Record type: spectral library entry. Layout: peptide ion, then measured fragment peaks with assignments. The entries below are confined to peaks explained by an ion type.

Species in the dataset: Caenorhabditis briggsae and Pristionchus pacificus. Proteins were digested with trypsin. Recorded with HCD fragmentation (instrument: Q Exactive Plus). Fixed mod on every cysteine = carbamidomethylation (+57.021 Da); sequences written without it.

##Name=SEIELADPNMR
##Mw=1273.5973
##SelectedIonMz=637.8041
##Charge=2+
| m/e | Relative intensity | ion |
| :--- | :--- | :--- |
| 102.055 | 114 | E immonium |
| 175.119 | 183 | y1 |
| 189.087 | 259 | a2 |
| 217.082 | 1000 | b2 |
| 330.166 | 322 | b3 |
| 441.200 | 92 | b4-H2O |
| 459.208 | 390 | b4 |
| 517.255 | 931 | y4 |
| 632.284 | 338 | y5 |
| 703.320 | 573 | y6 |
| 816.405 | 566 | y7 |
| 945.448 | 507 | y8 |
| 1058.532 | 156 | y9 |
Chance of being right: 99%

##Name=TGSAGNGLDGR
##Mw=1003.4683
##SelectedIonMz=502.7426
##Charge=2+
| m/e | Relative intensity | ion |
| :--- | :--- | :--- |
| 74.061 | 389 | a1 |
| 131.082 | 426 | a2 |
| 145.061 | 51 | int(GS) |
| 159.077 | 1000 | b2 |
| 175.119 | 38 | y1 |
| 198.088 | 157 | int(GSA-H2O) |
| 216.098 | 59 | int(GSA) |
| 218.113 | 66 | a3 |
| 228.098 | 285 | b3-H2O |
| 232.141 | 665 | y2 |
| 246.109 | 419 | b3 |
| 289.150 | 50 | a4 |
| 299.135 | 242 | b4-H2O |
| 317.146 | 62 | b4 |
| 330.140 | 40 | y3-NH3 |
| 347.168 | 260 | y3 |
| 356.157 | 83 | b5-H2O |
| 380.190 | 37 | y8²⁺ |
| 414.701 | 190 | y9-H2O²⁺ |
| 423.708 | 117 | y9²⁺ |
| 443.216 | 103 | y10-H2O²⁺ |
| 452.216 | 58 | y10²⁺ |
| 460.256 | 105 | y4 |
| 493.736 | 346 | parent-H2O²⁺ |
| 517.273 | 456 | y5 |
| 614.292 | 47 | y6-NH3 |
| 631.316 | 334 | y6 |
| 671.316 | 99 | y7-NH3 |
| 688.337 | 970 | y7 |
| 759.375 | 407 | y8 |
| 829.382 | 41 | y9-NH3 |
| 846.408 | 343 | y9 |
| 903.429 | 141 | y10 |
Chance of being right: 99%

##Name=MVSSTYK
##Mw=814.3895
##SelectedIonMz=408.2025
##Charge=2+
| m/e | Relative intensity | ion |
| :--- | :--- | :--- |
| 72.082 | 82 | V immonium |
| 74.061 | 69 | T immonium |
| 84.081 | 48 | K-NH3 immonium |
| 104.053 | 672 | M immonium |
| 129.102 | 114 | y1-H2O |
| 130.086 | 34 | y1-NH3 |
| 136.076 | 64 | Y immonium |
| 147.113 | 85 | y1 |
| 203.121 | 1000 | a2 |
| 231.116 | 173 | b2 |
| 258.109 | 44 | int(SST-H2O) |
| 265.119 | 11 | int(TY) |
| 276.119 | 31 | int(SST) |
| 292.165 | 14 | y2-H2O |
| 310.176 | 88 | y2 |
| 399.688 | 11 | parent-NH3²⁺ |
| 411.228 | 36 | y3 |
| 498.257 | 45 | y4 |
| 567.279 | 24 | y5-H2O |
| 585.288 | 571 | y5 |
| 666.346 | 23 | y6-H2O |
| 684.356 | 225 | y6 |
Chance of being right: 99%